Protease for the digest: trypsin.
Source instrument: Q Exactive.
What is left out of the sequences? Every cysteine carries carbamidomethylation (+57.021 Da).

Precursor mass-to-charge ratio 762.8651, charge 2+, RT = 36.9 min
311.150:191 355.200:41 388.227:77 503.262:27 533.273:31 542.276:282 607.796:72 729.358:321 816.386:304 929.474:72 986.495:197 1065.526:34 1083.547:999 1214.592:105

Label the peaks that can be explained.
388.23 → y4
503.26 → y5
729.36 → y7
816.39 → y8
929.47 → y9
986.50 → y10
1083.55 → y11
542.28 → y11++
1214.59 → y12
607.80 → y12++
1065.53 → y11-H2O
533.27 → y11-H2O++
355.20 → internal PGLS

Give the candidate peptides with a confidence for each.
YFMPGLSPEDAAAR (99%)

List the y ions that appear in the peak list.
y4, y5, y7, y8, y9, y10, y11 and y12.

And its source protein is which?
Photosynthetic NDH subunit of lumenal location 2, chloroplastic (PNSL2, Q9XI73), residues 79 to 92.

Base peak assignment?
Ion y11 is the peak at m/z 1083.547: the last 11 residues (PGLSPEDAAAR), charge 1+.